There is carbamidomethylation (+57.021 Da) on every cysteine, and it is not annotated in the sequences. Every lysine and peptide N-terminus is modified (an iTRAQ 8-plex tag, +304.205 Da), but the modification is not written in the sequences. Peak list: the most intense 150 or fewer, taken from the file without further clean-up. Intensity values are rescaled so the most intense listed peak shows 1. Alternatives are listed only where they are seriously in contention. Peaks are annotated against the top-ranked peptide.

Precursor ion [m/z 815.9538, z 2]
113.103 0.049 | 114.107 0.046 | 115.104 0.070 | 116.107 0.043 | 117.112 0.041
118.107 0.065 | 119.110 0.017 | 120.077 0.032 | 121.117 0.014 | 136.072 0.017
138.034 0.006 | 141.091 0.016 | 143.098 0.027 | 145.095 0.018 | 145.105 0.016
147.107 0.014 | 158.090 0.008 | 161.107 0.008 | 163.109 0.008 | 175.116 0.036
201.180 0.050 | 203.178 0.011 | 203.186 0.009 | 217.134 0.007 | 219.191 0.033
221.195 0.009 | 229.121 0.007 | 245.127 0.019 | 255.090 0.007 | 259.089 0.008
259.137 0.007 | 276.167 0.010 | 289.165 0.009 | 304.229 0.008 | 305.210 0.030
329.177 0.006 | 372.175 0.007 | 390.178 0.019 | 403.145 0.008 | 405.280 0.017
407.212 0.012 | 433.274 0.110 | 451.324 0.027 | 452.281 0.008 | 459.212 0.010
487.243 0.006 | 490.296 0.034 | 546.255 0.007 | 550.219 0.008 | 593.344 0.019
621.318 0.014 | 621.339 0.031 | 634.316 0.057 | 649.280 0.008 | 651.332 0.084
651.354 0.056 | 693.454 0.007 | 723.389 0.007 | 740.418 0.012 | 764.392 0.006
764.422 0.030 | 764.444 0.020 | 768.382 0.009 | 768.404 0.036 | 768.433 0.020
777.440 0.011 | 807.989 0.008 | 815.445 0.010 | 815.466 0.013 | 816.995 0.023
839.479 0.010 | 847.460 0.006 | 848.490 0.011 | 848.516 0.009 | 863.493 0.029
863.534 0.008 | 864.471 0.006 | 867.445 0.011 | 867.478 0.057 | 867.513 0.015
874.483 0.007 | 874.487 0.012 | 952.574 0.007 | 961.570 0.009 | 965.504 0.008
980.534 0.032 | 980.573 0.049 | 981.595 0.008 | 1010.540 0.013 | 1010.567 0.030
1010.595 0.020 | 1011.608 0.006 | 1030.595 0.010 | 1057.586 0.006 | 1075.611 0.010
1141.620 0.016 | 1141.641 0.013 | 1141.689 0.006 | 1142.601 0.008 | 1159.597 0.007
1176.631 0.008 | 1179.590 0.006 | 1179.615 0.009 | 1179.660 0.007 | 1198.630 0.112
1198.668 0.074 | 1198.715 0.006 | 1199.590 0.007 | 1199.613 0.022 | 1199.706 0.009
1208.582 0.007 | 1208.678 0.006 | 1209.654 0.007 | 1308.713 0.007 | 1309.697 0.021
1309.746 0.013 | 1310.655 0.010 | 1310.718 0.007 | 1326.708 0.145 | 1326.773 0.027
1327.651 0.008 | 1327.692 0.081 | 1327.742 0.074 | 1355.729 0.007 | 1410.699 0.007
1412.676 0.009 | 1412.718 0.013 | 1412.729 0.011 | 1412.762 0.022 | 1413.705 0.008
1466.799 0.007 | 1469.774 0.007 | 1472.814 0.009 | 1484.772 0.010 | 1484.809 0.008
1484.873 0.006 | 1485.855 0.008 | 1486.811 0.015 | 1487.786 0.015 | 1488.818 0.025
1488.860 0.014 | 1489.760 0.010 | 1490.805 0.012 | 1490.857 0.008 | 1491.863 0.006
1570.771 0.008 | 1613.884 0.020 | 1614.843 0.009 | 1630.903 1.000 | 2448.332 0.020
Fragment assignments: reporter ion = 113.103; reporter ion = 114.107; reporter ion = 115.104; reporter ion = 116.107; reporter ion = 117.112; reporter ion = 118.107; reporter ion = 119.110; reporter ion = 121.117; y1 = 175.116; y2-NH3 = 259.137; y2 = 276.167; y3-NH3 = 390.178; a1 = 405.280; y3 = 407.212; b1 = 433.274; b2 = 490.296; a3 = 593.344; b3 = 621.339; y5-NH3 = 634.316; y5 = 651.332; y6 = 764.422; b4 = 768.404; a5 = 839.479; y7 = 863.493; b5 = 867.478; b6 = 980.573; y8 = 1010.540; y9 = 1141.620; y10 = 1198.630; b9 = 1355.729
Assignment: QGMFVIPFMTR, probability 0.99
Modified residues: only the fixed ones | Elemental formula: C68[13C]7H119N18[15N]O17S2 | Explained intensity: 29% | Cleavages seen: 9 of 10 | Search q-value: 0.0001 | Neutral mass: 1629.893 Da | Residues whose order the peaks leave open: P7-F8

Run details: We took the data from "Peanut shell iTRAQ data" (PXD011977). Sample organism: Arachis hypogaea. Experimental condition: run type: fraction series; material: shell; extract: high-pH reversed-phase peptide fraction; itraq channels: mixed treatment conditions. The protease used was trypsin. Note that the instrument was TripleTOF 5600.